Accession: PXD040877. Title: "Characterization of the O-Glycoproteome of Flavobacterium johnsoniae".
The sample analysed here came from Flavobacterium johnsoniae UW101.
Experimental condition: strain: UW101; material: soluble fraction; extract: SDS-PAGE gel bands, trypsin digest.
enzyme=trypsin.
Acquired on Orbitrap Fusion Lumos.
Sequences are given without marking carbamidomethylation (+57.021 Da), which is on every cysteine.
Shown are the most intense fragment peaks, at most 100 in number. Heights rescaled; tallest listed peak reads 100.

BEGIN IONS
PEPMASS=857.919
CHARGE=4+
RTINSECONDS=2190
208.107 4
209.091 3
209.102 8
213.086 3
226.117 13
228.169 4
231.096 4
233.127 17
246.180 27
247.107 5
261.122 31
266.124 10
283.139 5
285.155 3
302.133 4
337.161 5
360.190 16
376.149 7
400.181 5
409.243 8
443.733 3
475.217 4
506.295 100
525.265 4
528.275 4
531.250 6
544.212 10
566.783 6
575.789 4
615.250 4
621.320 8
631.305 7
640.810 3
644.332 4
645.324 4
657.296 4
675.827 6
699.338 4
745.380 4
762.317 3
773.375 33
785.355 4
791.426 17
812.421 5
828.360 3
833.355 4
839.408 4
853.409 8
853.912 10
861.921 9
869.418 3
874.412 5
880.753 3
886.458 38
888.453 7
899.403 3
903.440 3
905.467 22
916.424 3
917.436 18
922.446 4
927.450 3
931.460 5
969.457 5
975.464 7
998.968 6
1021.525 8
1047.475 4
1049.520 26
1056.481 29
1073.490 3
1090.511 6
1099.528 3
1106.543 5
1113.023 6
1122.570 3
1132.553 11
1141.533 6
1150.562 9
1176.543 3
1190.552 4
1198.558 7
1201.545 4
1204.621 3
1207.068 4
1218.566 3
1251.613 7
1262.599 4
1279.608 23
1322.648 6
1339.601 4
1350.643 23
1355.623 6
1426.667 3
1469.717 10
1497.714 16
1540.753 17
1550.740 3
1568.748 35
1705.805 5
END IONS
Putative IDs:
* TGTDRIELYTEAFAHQYDLGNKNGIDPYVK, 99%
PTMs: none
Calculated monoisotopic mass: 3427.6684 Da
Share of listed intensity explained: 80%
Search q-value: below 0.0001
Protein match: Pyridoxine 5'-phosphate synthase (pdxJ, A5FJ95)
Species: Flavobacterium johnsoniae
Precursor neutral mass: 3427.647 Da
Peak assignments:
246.180,y2
409.243,y3
506.295,y4
621.320,y5
791.426,y7
905.467,y8
1204.621,y11
531.250,b5
644.332,b6
773.375,b7
886.458,b8
443.733,b8 2+
1049.520,b9
525.265,b9 2+
1150.562,b10
575.789,b10 2+
1279.608,b11
1350.643,b12
675.827,b12 2+
1497.714,b13
1568.748,b14
1705.805,b15
853.409,b15 2+
917.436,b16 2+
998.968,b17 2+
1056.481,b18 2+
1113.023,b19 2+
1141.533,b20 2+
1198.558,b21 2+
1262.599,b22 2+
228.169,y2-H2O
853.912,y15-NH3 2+
922.446,y16-NH3 2+
1132.553,b10-H2O
566.783,b10-H2O 2+
631.305,b11-H2O 2+
1550.740,b14-H2O
1047.475,b18-H2O 2+
745.380,a7
1021.525,a9
1122.570,a10
1251.613,a11
1322.648,a12
1469.717,a13
1540.753,a14
209.102,int. AH
213.086,int. DP
231.096,int. TE
233.127,int. PY-CO
261.122,int. PY
266.124,int. HQ
285.155,int. LGN
302.133,int. TEA
337.161,int. AHQ
360.190,int. PYV
376.149,int. DPY
400.181,int. DLGN
475.217,int. DPYV
544.212,int. HQYD